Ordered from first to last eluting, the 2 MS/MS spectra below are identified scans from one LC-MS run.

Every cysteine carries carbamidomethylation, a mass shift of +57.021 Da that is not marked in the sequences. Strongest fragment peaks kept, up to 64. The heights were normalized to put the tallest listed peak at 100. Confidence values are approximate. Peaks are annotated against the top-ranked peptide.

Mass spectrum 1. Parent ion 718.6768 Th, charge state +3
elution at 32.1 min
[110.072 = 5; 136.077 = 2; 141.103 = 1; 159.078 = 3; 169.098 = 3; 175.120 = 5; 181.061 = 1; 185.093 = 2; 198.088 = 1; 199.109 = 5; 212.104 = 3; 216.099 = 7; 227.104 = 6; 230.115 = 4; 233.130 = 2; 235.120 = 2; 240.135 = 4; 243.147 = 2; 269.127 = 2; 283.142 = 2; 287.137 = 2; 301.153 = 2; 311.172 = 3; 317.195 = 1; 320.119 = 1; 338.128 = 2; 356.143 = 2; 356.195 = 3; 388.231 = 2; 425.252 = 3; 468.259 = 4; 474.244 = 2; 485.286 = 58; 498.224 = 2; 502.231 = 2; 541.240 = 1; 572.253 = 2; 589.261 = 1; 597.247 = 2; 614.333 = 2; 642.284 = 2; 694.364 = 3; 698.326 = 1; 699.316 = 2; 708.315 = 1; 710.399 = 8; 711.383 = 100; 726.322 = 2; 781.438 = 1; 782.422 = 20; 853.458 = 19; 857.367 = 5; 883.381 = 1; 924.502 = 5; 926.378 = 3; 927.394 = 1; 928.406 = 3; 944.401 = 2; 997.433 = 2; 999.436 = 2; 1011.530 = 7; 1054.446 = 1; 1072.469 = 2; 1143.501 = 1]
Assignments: 110.072 imm(H), 136.077 imm(Y), 141.103 internal-AP-28, 159.078 internal-AS, 169.098 internal-AP, 175.120 y1, 185.093 internal-PS, 198.088 internal-SQ-18, 212.104 internal-ASA-18, 216.099 internal-SQ, 227.104 b4(2+), 230.115 internal-ASA, 235.120 internal-HP, 240.135 internal-AAP, 243.147 y5(2+), 269.127 internal-SQA-18, 287.137 internal-SQA, 301.153 internal-ASAA, 311.172 internal-AAAP, 317.195 y3, 338.128 b3-18, 356.143 b3, 356.195 y7(2+), 388.231 y4, 468.259 y5-17, 485.286 y5, 502.231 internal-PSGPY, 572.253 b11(2+), 597.247 b6, 614.333 y6, 642.284 b13-18(2+), 694.364 y7-17, 711.383 y7, 782.422 y8, 853.458 y9, 857.367 b8, 924.502 y10, 944.401 b9, 1011.530 y11, 1054.446 b10-18, 1072.469 b10, 1143.501 b11
Leading candidate: MSHPSGPYSQASAAAPQ(deam)PAAAR (confidence 0.99)

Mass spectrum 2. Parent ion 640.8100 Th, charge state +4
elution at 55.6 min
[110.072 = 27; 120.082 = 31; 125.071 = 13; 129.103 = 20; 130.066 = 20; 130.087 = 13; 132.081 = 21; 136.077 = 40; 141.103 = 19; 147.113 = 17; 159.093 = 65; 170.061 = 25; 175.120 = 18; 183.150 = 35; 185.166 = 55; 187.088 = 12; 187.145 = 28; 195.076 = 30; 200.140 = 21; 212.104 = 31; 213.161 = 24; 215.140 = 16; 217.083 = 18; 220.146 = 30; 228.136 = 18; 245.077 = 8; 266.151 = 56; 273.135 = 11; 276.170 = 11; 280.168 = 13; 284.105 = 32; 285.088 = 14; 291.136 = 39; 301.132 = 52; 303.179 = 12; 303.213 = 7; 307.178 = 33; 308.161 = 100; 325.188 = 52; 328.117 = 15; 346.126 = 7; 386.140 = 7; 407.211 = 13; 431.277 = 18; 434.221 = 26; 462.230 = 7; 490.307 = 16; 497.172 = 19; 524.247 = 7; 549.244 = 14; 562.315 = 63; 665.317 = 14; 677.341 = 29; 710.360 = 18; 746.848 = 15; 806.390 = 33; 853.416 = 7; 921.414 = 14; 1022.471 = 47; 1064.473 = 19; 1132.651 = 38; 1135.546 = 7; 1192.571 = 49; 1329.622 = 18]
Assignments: 110.072 imm(H), 129.103 y1-18, 130.087 y1-17, 136.077 imm(Y), 147.113 y1, 159.093 imm(W), 185.166 internal-LV-28, 187.145 internal-TL-28, 195.076 b2-17, 212.104 b2, 213.161 internal-LV, 215.140 internal-TL, 217.083 internal-TD, 245.077 internal-N(deam)E, 273.135 internal-YH-28, 301.132 internal-YH, 303.213 y2, 307.178 b3-18, 308.161 b3-17, 325.188 b3, 328.117 internal-N(deam)ET-18, 346.126 internal-N(deam)ET, 431.277 y3, 562.315 y4, 665.317 y11(2+), 677.341 y5, 746.848 y12(2+), 806.390 y6, 921.414 y7, 1022.471 y8, 1135.546 y9, 1192.571 y10, 1329.622 y11
Leading candidate: NPIWN(deam)ETLVYHGITDEDMQRK (confidence 0.95)

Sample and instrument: Organism of origin: Homo sapiens. The peptides result from digestion with trypsin. Fragmentation type: HCD.